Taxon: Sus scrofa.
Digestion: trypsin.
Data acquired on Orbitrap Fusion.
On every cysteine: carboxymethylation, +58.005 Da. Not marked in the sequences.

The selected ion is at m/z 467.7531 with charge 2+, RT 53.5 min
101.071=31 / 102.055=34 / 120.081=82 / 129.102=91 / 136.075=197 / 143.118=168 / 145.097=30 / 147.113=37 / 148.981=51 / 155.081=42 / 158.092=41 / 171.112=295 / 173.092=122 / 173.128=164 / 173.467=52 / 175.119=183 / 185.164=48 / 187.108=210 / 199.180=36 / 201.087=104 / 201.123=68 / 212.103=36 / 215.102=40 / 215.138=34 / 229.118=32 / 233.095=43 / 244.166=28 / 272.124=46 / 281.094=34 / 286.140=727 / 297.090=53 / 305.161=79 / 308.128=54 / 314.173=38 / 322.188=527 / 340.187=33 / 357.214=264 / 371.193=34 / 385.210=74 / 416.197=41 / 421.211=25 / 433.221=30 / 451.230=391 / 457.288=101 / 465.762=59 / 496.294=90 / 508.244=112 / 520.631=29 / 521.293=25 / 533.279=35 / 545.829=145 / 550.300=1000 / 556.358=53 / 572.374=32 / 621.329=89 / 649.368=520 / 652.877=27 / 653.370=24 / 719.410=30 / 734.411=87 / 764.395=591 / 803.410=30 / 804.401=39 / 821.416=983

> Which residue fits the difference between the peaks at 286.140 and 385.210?
Subtraction gives 99.070, which matches the residue mass of valine (V) (99.068).

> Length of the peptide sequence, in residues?
A total of 8 residues.

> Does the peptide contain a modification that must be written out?
No, there is none to report.

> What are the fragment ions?
y1 (175.119) | y2 (322.188) | y3 (451.230) | y4 (550.300) | y5 (649.368) | y6 (764.395) | y7 (821.416) | b2 (171.112) | b3 (286.140) | b4 (385.210) | y1-17 (158.092) | y2-17 (305.161) | y3-18 (433.221) | y7-18 (803.410) | a2 (143.118) | a4 (357.214) | internal DV-28 (187.108) | internal VE-28 (201.123) | internal DV (215.102) | internal VE (229.118) | internal GDV (272.124) | internal DVV (314.173) | internal GDVV (371.193) | E immonium (102.055) | F immonium (120.081)

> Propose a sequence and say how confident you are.
1. LGDVVEFR (firm)

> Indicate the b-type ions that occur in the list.
b2, b3 and b4.

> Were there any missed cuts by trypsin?
Missed sites: 0.

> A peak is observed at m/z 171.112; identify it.
m/z 171.112 represents b2, namely the first 2 residues (LG), charge 1+.

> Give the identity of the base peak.
m/z 550.300 is assigned as y4, that is, the last 4 residues (VEFR), charge 1+.